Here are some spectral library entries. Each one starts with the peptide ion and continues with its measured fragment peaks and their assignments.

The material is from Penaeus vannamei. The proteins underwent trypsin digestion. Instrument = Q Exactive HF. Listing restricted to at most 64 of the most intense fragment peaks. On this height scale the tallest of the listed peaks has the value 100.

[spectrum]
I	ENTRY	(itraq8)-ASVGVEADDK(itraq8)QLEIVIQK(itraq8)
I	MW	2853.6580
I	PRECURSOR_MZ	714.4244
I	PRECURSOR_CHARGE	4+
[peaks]
1123.582 (I=8)
1082.608 (I=16) b15^2 iso1
1082.111 (I=10) b15^2
1033.564 (I=17)
1032.574 (I=29) b14^2
976.031 (I=69) b13^2
975.541 (I=10)
918.524 (I=8) b7
911.511 (I=12) b12^2
877.488 (I=8)
854.967 (I=32) b11^2
847.482 (I=19) b6
791.542 (I=11)
791.428 (I=13)
790.938 (I=28) b10^2
719.424 (I=7)
718.439 (I=24) b5
692.461 (I=45) y3
682.693 (I=7)
619.369 (I=32) b4
608.011 (I=15)
579.375 (I=41) y2
562.349 (I=60) b3
561.367 (I=19) y2-H2O
544.341 (I=8) b3-H2O
463.279 (I=14) b2
451.315 (I=100) y1
424.244 (I=12)
418.292 (I=13)
404.277 (I=7)
388.283 (I=8)
376.244 (I=24) b1
359.722 (I=10)
346.733 (I=9) y3^2
344.161 (I=11)
323.218 (I=15)
305.209 (I=35)
290.191 (I=7) y2^2
281.184 (I=11)
253.079 (I=22)
243.133 (I=12) internal-LE
242.150 (I=10) internal-QL
223.201 (I=7)
221.194 (I=20)
219.192 (I=69)
215.139 (I=8) internal-LE-CO
213.160 (I=8) internal-IV
205.190 (I=8)
203.184 (I=15)
201.182 (I=51)
188.110 (I=7)
185.165 (I=13) internal-IV-CO
175.119 (I=13)
163.111 (I=11)
158.081 (I=7)
157.097 (I=9) internal-VG
147.109 (I=13)
145.099 (I=28)
143.099 (I=17)
141.093 (I=16)
136.076 (I=25)
110.071 (I=22)
102.055 (I=13) imm E
101.071 (I=9) imm Q
Posterior probability: 0.99

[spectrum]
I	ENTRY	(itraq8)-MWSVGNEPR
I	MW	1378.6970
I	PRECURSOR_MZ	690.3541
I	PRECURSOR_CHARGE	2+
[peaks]
1234.613 (I=15)
1233.596 (I=14)
1075.507 (I=58)
1074.567 (I=25)
961.482 (I=12) b6-H2O
960.502 (I=12)
959.513 (I=15)
944.454 (I=31) y8
885.442 (I=12)
771.389 (I=18)
758.384 (I=13) y7
692.026 (I=23)
663.382 (I=13)
648.320 (I=17)
647.328 (I=14)
591.376 (I=14)
587.377 (I=13)
499.261 (I=22)
473.323 (I=26)
451.314 (I=32)
436.246 (I=34) b1
420.234 (I=19)
418.292 (I=32)
376.245 (I=17)
362.227 (I=14)
323.217 (I=65)
321.201 (I=13)
317.173 (I=17)
305.208 (I=37)
304.224 (I=12)
272.171 (I=87) y2
255.145 (I=28) y2-NH3
253.077 (I=32)
230.112 (I=20)
229.182 (I=13)
229.117 (I=12)
223.200 (I=25)
221.194 (I=47)
219.193 (I=64)
213.086 (I=20)
205.190 (I=32)
203.183 (I=68)
201.182 (I=86)
175.119 (I=100) y1
163.111 (I=41)
163.097 (I=24)
162.094 (I=20)
161.110 (I=17)
160.087 (I=66)
159.104 (I=41)
158.093 (I=15) y1-NH3
158.080 (I=45)
157.096 (I=23)
156.077 (I=16)
149.116 (I=20)
147.110 (I=40)
145.099 (I=39)
143.099 (I=25)
141.093 (I=43)
139.086 (I=26)
136.076 (I=40)
112.087 (I=16) imm R-NH3
110.071 (I=89)
102.055 (I=12) imm E
Posterior probability: 0.98

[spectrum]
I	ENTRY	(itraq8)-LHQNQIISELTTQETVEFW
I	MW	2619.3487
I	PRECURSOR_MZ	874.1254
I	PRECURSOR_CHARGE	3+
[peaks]
1480.844 (I=11) b10
1367.751 (I=10) b9
1271.659 (I=12)
1158.574 (I=18)
1151.680 (I=27) b7
1095.583 (I=11)
1059.501 (I=23)
1038.598 (I=22) b6
1012.037 (I=10) b15-H2O^2
925.516 (I=17) b5
912.424 (I=21)
832.969 (I=11) b12-H2O^2
823.961 (I=19)
791.453 (I=16) b11^2
782.444 (I=32) b11-H2O^2
740.925 (I=43) b10^2
684.382 (I=73) b9^2
675.376 (I=62) b9-H2O^2
664.364 (I=23)
635.443 (I=11)
619.863 (I=17) b8^2
610.854 (I=22) b8-H2O^2
576.344 (I=49) b7^2
564.399 (I=14)
555.649 (I=12)
555.359 (I=16) b2
551.284 (I=14)
519.803 (I=67) b6^2
505.804 (I=18)
467.225 (I=21)
463.260 (I=72) b5^2
451.313 (I=43)
449.262 (I=12)
442.193 (I=12)
439.231 (I=10)
418.293 (I=27) b1
368.157 (I=14)
359.158 (I=12) internal-TQE
352.165 (I=52) y2
341.145 (I=25) internal-TQE-H2O
330.166 (I=17) internal-ISE
305.208 (I=15)
277.118 (I=12) internal-EF
258.110 (I=13) internal-QE
253.079 (I=39)
249.123 (I=22) internal-EF-CO
230.113 (I=23) internal-TQ
229.119 (I=16) internal-VE
221.195 (I=14)
219.193 (I=12)
213.087 (I=14)
205.097 (I=92) y1
203.184 (I=15)
201.182 (I=12)
201.124 (I=18) internal-IS
188.071 (I=100)
185.093 (I=9)
173.129 (I=12) internal-IS-CO
159.092 (I=28) imm W
147.110 (I=10)
146.060 (I=11)
145.099 (I=10)
141.093 (I=10)
136.076 (I=21)
Posterior probability: 0.99